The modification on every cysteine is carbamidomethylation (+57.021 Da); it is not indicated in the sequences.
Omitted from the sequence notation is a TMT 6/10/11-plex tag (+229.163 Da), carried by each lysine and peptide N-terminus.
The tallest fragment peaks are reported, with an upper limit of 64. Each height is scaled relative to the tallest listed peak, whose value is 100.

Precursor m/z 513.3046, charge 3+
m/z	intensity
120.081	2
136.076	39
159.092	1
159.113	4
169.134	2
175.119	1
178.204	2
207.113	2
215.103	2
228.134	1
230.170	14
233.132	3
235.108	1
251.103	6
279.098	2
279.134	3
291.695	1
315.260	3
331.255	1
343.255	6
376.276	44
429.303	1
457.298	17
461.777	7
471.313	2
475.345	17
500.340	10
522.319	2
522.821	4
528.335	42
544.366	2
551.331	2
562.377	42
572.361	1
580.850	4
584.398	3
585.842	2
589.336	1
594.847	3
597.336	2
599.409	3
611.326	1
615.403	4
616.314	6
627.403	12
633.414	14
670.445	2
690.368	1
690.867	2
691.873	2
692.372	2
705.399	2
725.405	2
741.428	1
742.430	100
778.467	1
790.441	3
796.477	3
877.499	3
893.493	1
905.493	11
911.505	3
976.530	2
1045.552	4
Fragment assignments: 376.276: y1 +K | 475.345: y2 +V | 562.377: y3 +S | 633.414: y4 +A | 796.477: y5 +Y | 911.505: y6 +D | 343.255: b1 +I | 457.298: b2 +N | 528.335: b3 +A | 627.403: b4 +V | 742.430: b5 +D | 905.493: b6 +Y | 976.530: b7 +A | 544.366: y3-H2O | 615.403: y4-H2O | 778.467: y5-H2O | 893.493: y6-H2O | 725.405: b5-NH3 | 1045.552: b8-H2O | 315.260: a1 | 429.303: a2 | 500.340: a3 | 599.409: a4 | 877.499: a6 | 207.113: YA-CO internal | 215.103: VD internal | 235.108: YA internal | 251.103: DY-CO internal | 279.098: DY internal | 136.076: immonium Y | 230.170: intact tag
Candidate: INAVDYASVK - high
Mods: only the fixed ones
Molecular formula: C64[13C]8H118N14[15N]2O20
Theoretical neutral mass: 1536.8917 Da
Mass error: +0.2 ppm
Cleavages seen: 9 of 9
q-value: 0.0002
Protein: Putative protein-lysine deacylase ABHD14B (Abhd14b, Q8VCR7)
Location: 142-151
Species: Mus musculus
Observed mass: 1536.892 Da

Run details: Species: Mus musculus. Sample details: run type: fraction series; material: liver; genotype: Hlcs floxed; time: 24 h fasted; tmt mix: eGFP-injected control and iCre-injected Hlcs liver knockout; fraction: 7. For digestion, trypsin was used. Setup: Orbitrap Fusion Lumos, HCD.